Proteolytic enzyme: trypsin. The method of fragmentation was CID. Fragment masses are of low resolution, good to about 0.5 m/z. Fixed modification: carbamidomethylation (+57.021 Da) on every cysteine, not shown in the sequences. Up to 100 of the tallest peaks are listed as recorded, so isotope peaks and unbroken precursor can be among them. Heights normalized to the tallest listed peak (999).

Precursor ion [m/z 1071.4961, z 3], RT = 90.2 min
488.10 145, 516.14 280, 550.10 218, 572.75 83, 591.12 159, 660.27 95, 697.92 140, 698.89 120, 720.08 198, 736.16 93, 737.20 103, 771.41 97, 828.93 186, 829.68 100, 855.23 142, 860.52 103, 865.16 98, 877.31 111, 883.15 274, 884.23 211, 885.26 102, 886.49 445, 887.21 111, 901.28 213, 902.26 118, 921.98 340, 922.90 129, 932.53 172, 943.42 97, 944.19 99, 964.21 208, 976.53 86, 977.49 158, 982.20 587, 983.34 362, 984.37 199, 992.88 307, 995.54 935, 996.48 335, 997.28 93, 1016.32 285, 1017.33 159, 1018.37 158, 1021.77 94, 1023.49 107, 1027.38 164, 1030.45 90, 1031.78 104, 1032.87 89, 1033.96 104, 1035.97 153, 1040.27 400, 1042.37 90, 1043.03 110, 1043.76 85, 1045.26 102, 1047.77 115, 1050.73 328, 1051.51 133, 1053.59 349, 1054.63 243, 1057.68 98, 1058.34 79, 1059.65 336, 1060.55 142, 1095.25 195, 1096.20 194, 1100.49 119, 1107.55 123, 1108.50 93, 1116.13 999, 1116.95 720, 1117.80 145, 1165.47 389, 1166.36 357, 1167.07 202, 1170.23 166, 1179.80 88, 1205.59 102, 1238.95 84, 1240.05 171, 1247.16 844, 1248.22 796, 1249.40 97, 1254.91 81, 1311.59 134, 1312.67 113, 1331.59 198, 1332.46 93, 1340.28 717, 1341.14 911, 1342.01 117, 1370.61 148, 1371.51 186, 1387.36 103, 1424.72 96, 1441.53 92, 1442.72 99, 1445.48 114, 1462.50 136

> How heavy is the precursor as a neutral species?
M = (m/z − 1.00728) × 3 = 3211.466 Da.

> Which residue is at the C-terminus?
Lysine [K].

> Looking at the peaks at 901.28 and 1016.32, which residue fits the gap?
They sit 115.04 apart, and that matches aspartate (D) (residue mass 115.03).

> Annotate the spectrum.
y(9) (901.28) | y(10) +D (1016.32) | y(14)++ (771.41) | y(15)++ +D (828.93) | y(16)++ +D (886.49) | y(17)++ +A (921.98) | y(18)++ +F (995.54) | y(19)++ +Q (1059.65) | y(20)++ +L (1116.13) | y(21)++ +V (1165.47) | y(22)++ +Y (1247.16) | y(23)++ +E (1311.59) | b(6) (591.12) | b(7) +E (720.08) | b(8) +Y (883.15) | b(9) +V (982.20) | b(10) +L (1095.25) | b(13) +QFA (1441.53) | b(8)-H2O (865.16) | b(9)-H2O (964.21) | y(24)++ or b(24)++ (1340.28) | y(9) M+1 (902.26) | b(9) M+1 (983.34) | y(10) M+1 (1017.33) | b(13) M+1 (1442.72)

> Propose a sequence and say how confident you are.
(pyro)-QGDSYGEYVLQFADDFSYKDPVDGSVVTK
How sure: 99%

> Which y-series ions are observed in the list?
y9, y10, y14, y15, y16, y17, y18, y19, y20, y21, y22 and y23.

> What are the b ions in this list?
b6, b7, b8, b9, b10 and b13.